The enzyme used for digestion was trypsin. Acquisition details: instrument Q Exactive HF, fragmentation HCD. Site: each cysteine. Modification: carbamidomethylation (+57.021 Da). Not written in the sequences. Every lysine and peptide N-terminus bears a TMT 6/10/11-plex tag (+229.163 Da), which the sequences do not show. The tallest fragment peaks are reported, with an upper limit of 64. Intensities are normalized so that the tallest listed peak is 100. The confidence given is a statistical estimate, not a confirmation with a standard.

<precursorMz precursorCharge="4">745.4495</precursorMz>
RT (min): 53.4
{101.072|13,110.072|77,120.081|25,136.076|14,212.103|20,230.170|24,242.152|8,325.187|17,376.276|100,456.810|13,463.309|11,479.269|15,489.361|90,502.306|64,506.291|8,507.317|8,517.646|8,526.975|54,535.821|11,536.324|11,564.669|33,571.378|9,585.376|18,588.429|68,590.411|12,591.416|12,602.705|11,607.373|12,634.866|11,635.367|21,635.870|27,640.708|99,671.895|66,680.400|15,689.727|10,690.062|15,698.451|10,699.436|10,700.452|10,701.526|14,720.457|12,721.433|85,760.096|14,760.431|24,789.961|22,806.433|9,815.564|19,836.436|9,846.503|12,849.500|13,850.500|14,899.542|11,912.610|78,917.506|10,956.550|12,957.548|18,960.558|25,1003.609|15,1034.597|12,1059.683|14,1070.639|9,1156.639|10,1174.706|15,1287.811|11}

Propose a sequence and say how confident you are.
KGMLDPLEVHLLDFPNIVIK (firm)

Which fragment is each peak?
376.276 is y1, 489.361 is y2, 588.429 is y3, 815.564 is y5, 912.610 is y6, 456.810 is y6++, 1059.683 is y7, 1174.706 is y8, 1003.609 is b5, 502.306 is b5++, 607.373 is b7++, 671.895 is b8++, 721.433 is b9++, 789.961 is b10++, 526.975 is b10+++, 846.503 is b11++, 564.669 is b11+++, 960.558 is b13++, 640.708 is b13+++, 689.727 is b14+++, 760.096 is b16+++, 212.103 is internal PN, 325.187 is internal PNI, 110.072 is immonium H, 120.081 is immonium F, 230.170 is tag ion, 690.062 is b14+++ 13C, 760.431 is b16+++ 13C

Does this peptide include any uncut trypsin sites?
The enzyme failed to cut after K1, giving a count of 1.